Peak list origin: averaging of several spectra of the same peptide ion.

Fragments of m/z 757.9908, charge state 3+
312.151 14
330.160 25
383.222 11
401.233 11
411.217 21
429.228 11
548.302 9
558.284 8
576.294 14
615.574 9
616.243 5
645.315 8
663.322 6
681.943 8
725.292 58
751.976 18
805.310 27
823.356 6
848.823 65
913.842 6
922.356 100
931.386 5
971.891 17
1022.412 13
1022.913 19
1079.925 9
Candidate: LDTVFSC[Carbamidomethyl]PFC[Carbamidomethyl]NHGSSVEC[Carbamidomethyl]R, probability 0.90
Calculated mass: 2270.9507 Da | Order taken from the database: P8-N11, H12-R19
Peak annotations:
* 931.39 = y8
* 725.29 = y12++
* 805.31 = y13++
* 848.82 = y14++
* 922.36 = y15++
* 971.89 = y16++
* 1022.41 = y17++
* 681.94 = y17+++
* 1079.93 = y18++
* 330.16 = b3
* 429.23 = b4
* 576.29 = b5
* 663.32 = b6
* 823.36 = b7
* 913.84 = y15-NH3++
* 312.15 = b3-H2O
* 411.22 = b4-H2O
* 558.28 = b5-H2O
* 645.32 = b6-H2O
* 401.23 = a4
* 548.30 = a5
* 751.98 = precursor-H2O+++
* 1022.91 = y17++ 13C

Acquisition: The sample comes from Zea mays. Spectra were acquired by CID fragmentation.